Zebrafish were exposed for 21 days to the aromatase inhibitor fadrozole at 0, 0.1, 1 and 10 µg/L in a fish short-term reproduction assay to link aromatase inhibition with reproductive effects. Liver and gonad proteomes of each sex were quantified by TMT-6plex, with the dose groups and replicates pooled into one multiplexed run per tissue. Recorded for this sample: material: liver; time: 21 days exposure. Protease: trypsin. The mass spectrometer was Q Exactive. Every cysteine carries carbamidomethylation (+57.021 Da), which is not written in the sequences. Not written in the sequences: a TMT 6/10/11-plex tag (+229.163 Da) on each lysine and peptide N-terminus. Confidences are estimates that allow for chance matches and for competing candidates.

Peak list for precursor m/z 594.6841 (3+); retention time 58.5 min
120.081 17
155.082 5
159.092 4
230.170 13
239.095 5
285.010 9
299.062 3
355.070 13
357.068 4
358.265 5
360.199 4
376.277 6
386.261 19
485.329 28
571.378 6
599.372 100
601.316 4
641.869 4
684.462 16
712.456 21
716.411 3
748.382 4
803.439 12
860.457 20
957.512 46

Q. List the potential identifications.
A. GVVNILPGSGSLVGQR
Conf.: 99%

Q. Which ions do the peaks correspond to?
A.
m/z 155.082: internal-PG
m/z 230.170: tag ion
m/z 358.265: a2
m/z 360.199: y3
m/z 386.261: b2
m/z 485.329: b3
m/z 571.378: a4
m/z 599.372: b4
m/z 684.462: a5
m/z 712.456: b5
m/z 716.411: y7
m/z 803.439: y8
m/z 860.457: y9
m/z 957.512: y10

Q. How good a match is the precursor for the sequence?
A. Referenced to the computed m/z of 594.6860, the error is -3.2 ppm.